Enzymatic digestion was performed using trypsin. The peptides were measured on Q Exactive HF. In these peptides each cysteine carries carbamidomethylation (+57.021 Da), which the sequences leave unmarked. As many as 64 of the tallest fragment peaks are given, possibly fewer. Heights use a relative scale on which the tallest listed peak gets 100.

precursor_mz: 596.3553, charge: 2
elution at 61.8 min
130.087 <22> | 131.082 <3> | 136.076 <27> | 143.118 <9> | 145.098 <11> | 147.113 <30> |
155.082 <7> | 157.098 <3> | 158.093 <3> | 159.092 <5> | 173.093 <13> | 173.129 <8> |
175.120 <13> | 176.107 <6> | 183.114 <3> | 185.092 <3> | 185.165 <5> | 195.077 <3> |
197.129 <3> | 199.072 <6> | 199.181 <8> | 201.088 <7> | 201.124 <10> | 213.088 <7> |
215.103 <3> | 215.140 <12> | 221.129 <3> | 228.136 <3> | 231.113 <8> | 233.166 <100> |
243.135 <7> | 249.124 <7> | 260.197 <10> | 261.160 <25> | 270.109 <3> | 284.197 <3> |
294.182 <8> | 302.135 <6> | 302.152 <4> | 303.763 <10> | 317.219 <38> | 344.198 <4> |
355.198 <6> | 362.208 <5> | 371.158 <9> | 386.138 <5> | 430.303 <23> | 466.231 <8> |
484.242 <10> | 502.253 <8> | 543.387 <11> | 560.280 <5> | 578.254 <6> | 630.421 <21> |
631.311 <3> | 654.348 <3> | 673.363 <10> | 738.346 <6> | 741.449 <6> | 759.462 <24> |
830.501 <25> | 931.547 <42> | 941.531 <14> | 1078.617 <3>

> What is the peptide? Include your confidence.
1. LFTAESLIGLK (confidence 0.99)

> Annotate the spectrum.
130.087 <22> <y1-NH3> | 131.082 <3> <?> | 136.076 <27> <?> | 143.118 <9> <?> | 145.098 <11> <internal-TA-CO> | 147.113 <30> <y1> |
155.082 <7> <internal-TA-H2O> | 157.098 <3> <?> | 158.093 <3> <?> | 159.092 <5> <?> | 173.093 <13> <internal-TA> | 173.129 <8> <internal-SL-CO> |
175.120 <13> <?> | 176.107 <6> <?> | 183.114 <3> <internal-SL-H2O> | 185.092 <3> <?> | 185.165 <5> <?> | 195.077 <3> <?> |
197.129 <3> <?> | 199.072 <6> <?> | 199.181 <8> <?> | 201.088 <7> <internal-AE> | 201.124 <10> <internal-SL> | 213.088 <7> <?> |
215.103 <3> <?> | 215.140 <12> <?> | 221.129 <3> <internal-FT-CO> | 228.136 <3> <?> | 231.113 <8> <internal-FT-H2O> | 233.166 <100> <a2> |
243.135 <7> <?> | 249.124 <7> <internal-FT> | 260.197 <10> <y2> | 261.160 <25> <b2> | 270.109 <3> <?> | 284.197 <3> <internal-LIG> |
294.182 <8> <?> | 302.135 <6> <internal-TAE> | 302.152 <4> <?> | 303.763 <10> <?> | 317.219 <38> <y3> | 344.198 <4> <b3-H2O> |
355.198 <6> <?> | 362.208 <5> <b3> | 371.158 <9> <?> | 386.138 <5> <?> | 430.303 <23> <y4> | 466.231 <8> <?> |
484.242 <10> <?> | 502.253 <8> <?> | 543.387 <11> <y5> | 560.280 <5> <?> | 578.254 <6> <?> | 630.421 <21> <y6> |
631.311 <3> <b6-H2O> | 654.348 <3> <?> | 673.363 <10> <?> | 738.346 <6> <?> | 741.449 <6> <y7-H2O> | 759.462 <24> <y7> |
830.501 <25> <y8> | 931.547 <42> <y9> | 941.531 <14> <?> | 1078.617 <3> <y10>